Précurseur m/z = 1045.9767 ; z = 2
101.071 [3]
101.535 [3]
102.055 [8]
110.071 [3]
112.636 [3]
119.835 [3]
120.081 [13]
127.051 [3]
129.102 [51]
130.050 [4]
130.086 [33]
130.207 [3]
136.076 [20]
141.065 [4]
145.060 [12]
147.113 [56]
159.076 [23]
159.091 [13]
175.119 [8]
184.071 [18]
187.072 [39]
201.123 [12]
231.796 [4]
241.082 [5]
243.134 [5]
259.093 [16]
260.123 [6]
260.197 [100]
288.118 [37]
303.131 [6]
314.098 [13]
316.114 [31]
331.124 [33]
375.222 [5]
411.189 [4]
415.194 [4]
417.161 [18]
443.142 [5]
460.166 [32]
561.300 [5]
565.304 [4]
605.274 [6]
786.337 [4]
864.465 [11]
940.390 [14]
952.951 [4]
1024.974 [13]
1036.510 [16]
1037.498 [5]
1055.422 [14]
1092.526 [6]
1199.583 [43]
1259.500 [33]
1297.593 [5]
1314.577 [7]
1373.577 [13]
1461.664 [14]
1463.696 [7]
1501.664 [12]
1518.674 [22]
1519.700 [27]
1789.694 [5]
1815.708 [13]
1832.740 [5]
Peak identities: 147.11: y_1 +K, 260.20: y_2 +I, 375.22: y_3 +D, 561.30: y_4 +W, 864.47: y_6 +RF, 1036.51: y_8 +GD, 1199.58: y_9 +Y, 1461.66: y_11 +FD, 1518.67: y_12 +G, 145.06: b_1 +(carb)-T, 331.12: b_3 +GE, 460.17: b_4 +E, 1055.42: b_9, 129.10: y_1-H2O, 130.09: y_1-NH3, 1297.59: y_10-NH3, 1501.66: y_12-NH3, 184.07: b_2-H2O, 303.13: a_3, 159.08: int(GE-CO), 187.07: int(GE), 241.08: int(EE-H2O), 243.13: int(EL), 259.09: int(EE), 316.11: int(GEE), 415.19: int(WDI), 102.06: imm E, 120.08: imm F, 136.08: imm Y, 159.09: imm W
Sequence: (carb)-TGEELGFDYGDRFWDIK (confidence 80%)
Observed mass: 2089.939 Da

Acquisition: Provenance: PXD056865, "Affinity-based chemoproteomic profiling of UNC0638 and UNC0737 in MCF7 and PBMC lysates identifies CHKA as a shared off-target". The sample was taken from Homo sapiens. Affinity-based chemoproteomics was used to find protein targets of the G9a/GLP inhibitor UNC0638 and its inactive control UNC0737. A biotinylated UNC0638 analogue on streptavidin beads enriched binders from MCF7 or PBMC lysates pre-incubated with DMSO, UNC0638 or UNC0737 as competitors. The sample: strain: MCF7; material: whole cell lysate; extract: affinity pull-down on immobilised UNC0965 (biotinylated UNC0638). Digestion enzyme: trypsin. The instrument was Q Exactive. Fragment peaks have been charge-reduced to 1+ wherever their charge could be determined.